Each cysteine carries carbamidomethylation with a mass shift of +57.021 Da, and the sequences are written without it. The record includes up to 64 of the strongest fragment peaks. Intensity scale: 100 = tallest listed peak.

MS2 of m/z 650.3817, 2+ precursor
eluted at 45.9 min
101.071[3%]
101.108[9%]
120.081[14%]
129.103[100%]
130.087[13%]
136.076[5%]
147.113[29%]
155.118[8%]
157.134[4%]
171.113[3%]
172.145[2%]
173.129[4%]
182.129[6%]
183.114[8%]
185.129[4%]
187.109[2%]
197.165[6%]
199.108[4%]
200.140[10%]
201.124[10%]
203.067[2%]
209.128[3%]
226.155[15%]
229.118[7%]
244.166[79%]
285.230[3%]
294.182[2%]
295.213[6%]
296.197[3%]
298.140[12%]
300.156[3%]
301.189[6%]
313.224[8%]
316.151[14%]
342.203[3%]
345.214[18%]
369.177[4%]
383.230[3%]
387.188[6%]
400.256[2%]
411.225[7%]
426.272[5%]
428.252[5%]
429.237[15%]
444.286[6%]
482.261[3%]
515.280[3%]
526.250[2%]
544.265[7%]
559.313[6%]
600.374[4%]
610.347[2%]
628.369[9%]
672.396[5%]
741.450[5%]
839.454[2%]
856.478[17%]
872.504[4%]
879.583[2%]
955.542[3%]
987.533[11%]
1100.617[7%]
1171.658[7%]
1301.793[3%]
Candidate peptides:
  KAIDSILDVTPK (firm, 99%)
PTMs: none | Elemental formula: C58H102N14O19 | Explained intensity: 87% | Bond coverage: 11 of 11 | From protein: BMP family ABC transporter substrate-binding protein (FUT82_12460, A0AAE6M7N3) | Residues: 362-373
Peak labels:
| m/z | ion |
|---|---|
| 101.108 | a1 |
| 129.103 | y1-H2O |
| 130.087 | y1-NH3 |
| 147.113 | y1 |
| 157.134 | internal-AI-CO |
| 171.113 | internal-TP-CO |
| 172.145 | a2 |
| 173.129 | internal-SI-CO |
| 182.129 | b2-H2O |
| 183.114 | b2-NH3 |
| 185.129 | internal-AI |
| 199.108 | internal-TP |
| 200.140 | b2 |
| 201.124 | internal-SI |
| 203.067 | internal-DS |
| 226.155 | y2-H2O |
| 229.118 | internal-ID |
| 244.166 | y2 |
| 285.230 | a3 |
| 295.213 | b3-H2O |
| 296.197 | b3-NH3 |
| 298.140 | internal-IDS-H2O |
| 300.156 | internal-AID |
| 313.224 | b3 |
| 316.151 | internal-IDS |
| 342.203 | internal-ILD |
| 345.214 | y3 |
| 387.188 | internal-AIDS |
| 400.256 | a4 |
| 411.225 | b4-NH3 |
| 426.272 | y4-H2O |
| 428.252 | b4 |
| 429.237 | internal-IDSI |
| 444.286 | y4 |
| 515.280 | b5 |
| 559.313 | y5 |
| 600.374 | a6 |
| 610.347 | b6-H2O |
| 628.369 | b6 |
| 672.396 | y6 |
| 741.450 | b7 |
| 839.454 | b8-NH3 |
| 856.478 | b8 |
| 872.504 | y8 |
| 955.542 | b9 |
| 987.533 | y9 |
| 1100.617 | y10 |
| 1171.658 | y11 |

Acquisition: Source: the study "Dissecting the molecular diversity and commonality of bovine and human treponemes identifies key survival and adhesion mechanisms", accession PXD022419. Sample conditions: material: cell pellet. The protein sample was treated with trypsin for digestion. For these measurements the instrument was Q Exactive.